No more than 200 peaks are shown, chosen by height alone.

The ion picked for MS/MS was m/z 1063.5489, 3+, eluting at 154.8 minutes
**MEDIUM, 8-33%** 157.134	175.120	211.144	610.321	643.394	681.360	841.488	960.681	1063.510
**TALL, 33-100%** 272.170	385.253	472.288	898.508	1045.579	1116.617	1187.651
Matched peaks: y1 +R (175.120), y2 +P (272.170), y3 +L (385.253), y4 +S (472.288), y8 (841.488), y9 +G (898.508), y10 +F (1045.579), y11 +A (1116.617), y12 +A (1187.651), b7-H2O (610.321), b8-H2O (681.360), internal LP (211.144)
Best hit: ASIDGALAGAAVLDTSDSAAMLAAFGQAGISLPR
Assignment confidence: probable
Next best: nothing close
Mass error: +2.1 ppm; Cleavages seen: 9 of 33; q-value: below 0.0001; Observed mass: 3187.625 Da

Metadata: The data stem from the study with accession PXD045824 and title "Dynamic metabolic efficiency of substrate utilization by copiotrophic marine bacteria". The study's record names Alteromonas macleodii and Ruegeria pomeroyi DSS-3. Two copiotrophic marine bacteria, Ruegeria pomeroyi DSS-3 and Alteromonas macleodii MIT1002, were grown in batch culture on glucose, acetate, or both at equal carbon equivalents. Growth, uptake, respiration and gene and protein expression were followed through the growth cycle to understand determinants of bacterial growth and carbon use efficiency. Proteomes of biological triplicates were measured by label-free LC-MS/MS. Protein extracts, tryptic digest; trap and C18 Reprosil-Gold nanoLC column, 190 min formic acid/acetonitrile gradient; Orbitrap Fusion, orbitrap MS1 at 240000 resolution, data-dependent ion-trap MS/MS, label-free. Sample conditions: strain: DSS-3; material: cells; medium: acetate. The protein sample was treated with trypsin for digestion. Acquisition instrument: Orbitrap Fusion.